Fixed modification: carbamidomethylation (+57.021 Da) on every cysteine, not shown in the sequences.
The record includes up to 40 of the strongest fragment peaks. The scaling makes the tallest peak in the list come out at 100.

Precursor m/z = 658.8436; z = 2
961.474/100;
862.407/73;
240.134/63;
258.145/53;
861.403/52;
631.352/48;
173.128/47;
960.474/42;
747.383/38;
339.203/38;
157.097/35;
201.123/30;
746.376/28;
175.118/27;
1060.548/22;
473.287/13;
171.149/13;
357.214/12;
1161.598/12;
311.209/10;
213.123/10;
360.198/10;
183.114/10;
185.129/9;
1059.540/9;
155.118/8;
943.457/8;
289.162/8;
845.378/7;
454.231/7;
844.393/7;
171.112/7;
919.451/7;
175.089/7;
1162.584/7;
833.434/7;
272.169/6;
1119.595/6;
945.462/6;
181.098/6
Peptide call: GVTVVDDGTIANR (confident)
PTMs: none | Calculated monoisotopic mass: 1315.6732 Da | Precursor mass error: -0.4 ppm | Matched intensity: 60% | Cleavages seen: 10 of 12 | Organism: Cupriavidus metallidurans
Annotation:
961.474/100 = ?;
862.407/73 = ?;
240.134/63 = b3-H2O;
258.145/53 = b3;
861.403/52 = y8;
631.352/48 = y6;
173.128/47 = VT-CO internal;
960.474/42 = y9;
747.383/38 = ?;
339.203/38 = b4-H2O;
157.097/35 = b2;
201.123/30 = VT internal;
746.376/28 = y7;
175.118/27 = y1;
1060.548/22 = ?;
473.287/13 = y4;
171.149/13 = ?;
357.214/12 = b4;
1161.598/12 = ?;
311.209/10 = ?;
213.123/10 = ?;
360.198/10 = y3;
183.114/10 = VT-H2O internal;
185.129/9 = IA internal;
1059.540/9 = y10;
155.118/8 = ?;
943.457/8 = ?;
289.162/8 = y2;
845.378/7 = ?;
454.231/7 = ?;
844.393/7 = b9;
171.112/7 = ?;
919.451/7 = ?;
175.089/7 = ?;
1162.584/7 = ?;
833.434/7 = ?;
272.169/6 = ?;
1119.595/6 = ?;
945.462/6 = ?;
181.098/6 = ?

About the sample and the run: The origin of the sample is Cupriavidus metallidurans CH34. Sample details: medium: Tris-buffered mineral salt medium with sodium gluconate. Proteins were digested with trypsin. Measured on Orbitrap Exploris 480 (HCD).